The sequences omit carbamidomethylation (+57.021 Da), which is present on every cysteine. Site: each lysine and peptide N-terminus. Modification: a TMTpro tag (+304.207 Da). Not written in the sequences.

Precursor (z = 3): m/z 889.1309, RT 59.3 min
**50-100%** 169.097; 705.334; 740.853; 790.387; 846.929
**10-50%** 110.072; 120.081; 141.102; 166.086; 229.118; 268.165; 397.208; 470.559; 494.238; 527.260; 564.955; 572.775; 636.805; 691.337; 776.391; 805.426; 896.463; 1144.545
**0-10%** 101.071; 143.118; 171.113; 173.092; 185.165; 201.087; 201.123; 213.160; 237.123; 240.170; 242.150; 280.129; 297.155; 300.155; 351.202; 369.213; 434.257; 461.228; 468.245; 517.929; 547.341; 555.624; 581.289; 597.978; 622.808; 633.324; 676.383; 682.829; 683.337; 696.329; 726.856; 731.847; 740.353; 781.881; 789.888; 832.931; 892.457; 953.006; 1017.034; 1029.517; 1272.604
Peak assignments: 166.086 y1, 237.123 y2, 633.324 y6, 434.257 b1, 547.341 b2, 676.383 b3, 805.426 b4, 892.457 b5, 1029.517 b6, 1144.545 b7, 572.775 b7++, 1272.604 b8, 636.805 b8++, 705.334 b9++, 740.853 b10++, 790.387 b11++, 846.929 b12++, 896.463 b13++, 953.006 b14++, 1017.034 b15++, 696.329 b9-H2O++, 731.847 b10-H2O++, 781.881 b11-NH3++, 141.102 internal PA-CO, 143.118 internal AV-CO, 169.097 internal PA, 171.113 internal AV, 173.092 internal EA-CO, 185.165 internal VL-CO, 201.087 internal EA, 201.123 internal VE-CO, 213.160 internal VL, 229.118 internal VE, 242.150 internal LQ, 268.165 internal PAV, 297.155 internal QPA, 300.155 internal AVE, 397.208 internal PAVE, 468.245 internal PAVEA, 101.071 immonium Q, 110.072 immonium H, 120.081 immonium F
Best candidate: ELEESHDQHAVLVLQPAVEAF - high
PTMs: only the fixed ones; Chemical formula: C113[13C]7H186N28[15N]2O38; Monoisotopic mass: 2664.3720 Da; Intensity explained: 74%; Bonds covered: 17 of 20; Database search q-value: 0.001; Organism: Homo sapiens; Cleavage: one end was not made by the enzyme

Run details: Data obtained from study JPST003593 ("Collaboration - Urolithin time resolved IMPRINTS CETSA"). The sample under study is from Homo sapiens. Sample conditions: strain: HEK293; material: cells; fraction: 2. Protease used: trypsin. Acquisition details: instrument Q Exactive, fragmentation HCD.